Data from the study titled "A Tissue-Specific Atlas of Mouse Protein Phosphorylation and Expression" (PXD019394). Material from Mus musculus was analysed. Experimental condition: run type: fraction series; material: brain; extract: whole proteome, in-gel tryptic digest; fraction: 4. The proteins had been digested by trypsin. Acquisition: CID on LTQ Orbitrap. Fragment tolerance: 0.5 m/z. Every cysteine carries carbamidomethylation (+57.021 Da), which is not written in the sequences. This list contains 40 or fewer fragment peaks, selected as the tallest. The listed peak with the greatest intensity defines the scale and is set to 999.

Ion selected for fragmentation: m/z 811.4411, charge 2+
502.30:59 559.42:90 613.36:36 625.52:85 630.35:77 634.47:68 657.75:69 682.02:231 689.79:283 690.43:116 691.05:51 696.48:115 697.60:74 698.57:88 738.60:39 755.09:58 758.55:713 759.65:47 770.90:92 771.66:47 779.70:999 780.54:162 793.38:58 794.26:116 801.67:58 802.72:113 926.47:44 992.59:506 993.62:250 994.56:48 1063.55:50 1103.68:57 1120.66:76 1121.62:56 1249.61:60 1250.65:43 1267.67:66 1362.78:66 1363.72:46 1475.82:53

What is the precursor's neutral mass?
By the relation M = (m/z − 1.00728) × 2, M is 1620.868 Da.

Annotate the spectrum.
y9 = 992.59, y9 isotope = 993.62, b12 2+ = 682.02, y6 = 696.48, parent-H2O 2+ = 802.72, y5 = 559.42, y12 2+ = 698.57, b11 2+ or y11-H2O 2+ = 625.52, b5 = 630.35, y11 2+ = 634.47, y11 = 1267.67, b12 = 1362.78, b11 = 1249.61, y13 2+ = 755.09, b13 = 1475.82, b9 = 1063.55, b12 isotope = 1363.72, b8 = 926.47, b5-NH3 = 613.36

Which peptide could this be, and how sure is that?
LLQM(ox)QPAQHGEIIK
Conf.: 0.99
Other candidates: none in contention

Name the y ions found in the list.
y5, y6, y9, y11, y12 and y13.